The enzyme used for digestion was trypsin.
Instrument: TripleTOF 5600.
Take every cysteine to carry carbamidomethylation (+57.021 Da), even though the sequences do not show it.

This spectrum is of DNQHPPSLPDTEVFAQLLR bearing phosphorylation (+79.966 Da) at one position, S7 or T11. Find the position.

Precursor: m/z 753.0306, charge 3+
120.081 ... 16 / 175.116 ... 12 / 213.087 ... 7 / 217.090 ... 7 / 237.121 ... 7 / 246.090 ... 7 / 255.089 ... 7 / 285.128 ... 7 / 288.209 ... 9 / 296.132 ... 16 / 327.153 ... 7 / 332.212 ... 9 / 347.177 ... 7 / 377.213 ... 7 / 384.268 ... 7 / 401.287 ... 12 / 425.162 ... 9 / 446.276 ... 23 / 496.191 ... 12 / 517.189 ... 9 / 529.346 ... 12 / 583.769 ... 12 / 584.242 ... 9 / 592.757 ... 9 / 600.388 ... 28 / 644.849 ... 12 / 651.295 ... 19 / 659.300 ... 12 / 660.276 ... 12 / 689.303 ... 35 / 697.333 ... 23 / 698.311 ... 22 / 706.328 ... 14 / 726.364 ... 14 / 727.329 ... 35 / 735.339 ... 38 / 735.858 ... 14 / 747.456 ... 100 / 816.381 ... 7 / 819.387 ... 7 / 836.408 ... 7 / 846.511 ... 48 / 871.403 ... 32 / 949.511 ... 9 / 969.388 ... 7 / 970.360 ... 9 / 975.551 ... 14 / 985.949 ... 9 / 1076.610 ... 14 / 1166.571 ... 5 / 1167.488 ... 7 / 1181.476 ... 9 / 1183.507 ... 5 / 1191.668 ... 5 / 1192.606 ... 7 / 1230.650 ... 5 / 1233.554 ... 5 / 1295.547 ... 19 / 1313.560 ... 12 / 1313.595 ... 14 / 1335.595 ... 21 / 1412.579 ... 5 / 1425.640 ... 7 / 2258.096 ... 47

Localization to S7 is in line with y11++ at 644.849, y9 at 1076.610 and b10 at 1181.476; localization to T11 is not. S7 is the site: DNQHPPS(ph)LPDTEVFAQLLR.

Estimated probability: 90%
Peaks accounted for:
- 747.456: y6
- 846.511: y7
- 689.303: b6
- 871.403: b8-H3PO4
- 600.388: y5
- 120.081: immonium F
- 975.551: y8
- 1076.610: y9
- 1313.560: b12-H3PO4
- 175.116: y1
- 401.287: y3
- 529.346: y4
- 644.849: y11++
- 1181.476: b10
- 969.388: b8
- 384.268: y3-NH3